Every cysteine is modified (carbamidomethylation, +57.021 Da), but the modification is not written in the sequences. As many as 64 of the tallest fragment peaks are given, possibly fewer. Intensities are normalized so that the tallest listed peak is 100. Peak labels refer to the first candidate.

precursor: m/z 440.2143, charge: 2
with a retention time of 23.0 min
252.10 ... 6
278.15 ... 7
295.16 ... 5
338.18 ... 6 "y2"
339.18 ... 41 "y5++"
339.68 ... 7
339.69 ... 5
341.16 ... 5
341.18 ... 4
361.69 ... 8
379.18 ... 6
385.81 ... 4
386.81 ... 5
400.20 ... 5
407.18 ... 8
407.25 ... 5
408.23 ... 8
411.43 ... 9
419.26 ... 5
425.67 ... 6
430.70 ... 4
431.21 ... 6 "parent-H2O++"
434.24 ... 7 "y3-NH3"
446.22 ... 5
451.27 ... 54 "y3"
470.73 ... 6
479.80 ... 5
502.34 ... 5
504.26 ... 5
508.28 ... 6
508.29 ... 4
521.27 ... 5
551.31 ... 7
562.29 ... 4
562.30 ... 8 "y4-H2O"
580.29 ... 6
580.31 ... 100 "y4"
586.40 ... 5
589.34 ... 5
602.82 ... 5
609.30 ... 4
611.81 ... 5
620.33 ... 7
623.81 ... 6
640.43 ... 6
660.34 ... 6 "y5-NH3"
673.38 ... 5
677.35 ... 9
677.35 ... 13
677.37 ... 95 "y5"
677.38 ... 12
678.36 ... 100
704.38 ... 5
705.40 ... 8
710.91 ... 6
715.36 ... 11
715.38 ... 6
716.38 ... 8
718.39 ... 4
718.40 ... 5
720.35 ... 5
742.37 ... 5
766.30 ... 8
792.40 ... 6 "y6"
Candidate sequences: {"SDPELYR": "99%"}
Modified residues: none; Chemical formula: C38H58N10O14; Calculated monoisotopic mass: 878.4134 Da; Mass error: +0.7 ppm; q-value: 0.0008; Source protein: Vitamin B12 import ATP-binding protein BtuD (NEF87_000726, A0ABY6HLQ3); Position in protein: 386-392; Taxon: Candidatus Lokiarchaeum; Order not shown by the fragments: Y6-R7

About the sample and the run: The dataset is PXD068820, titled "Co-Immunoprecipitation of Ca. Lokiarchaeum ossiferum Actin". Taxon: Candidatus Lokiarchaeum ossiferum. Sample details: material: formaldehyde-crosslinked cell lysate; treatment: IgG beads (control); extract: immunoprecipitation, on-bead digest. The proteins were cleaved with trypsin. Acquisition was done on timsTOF HT.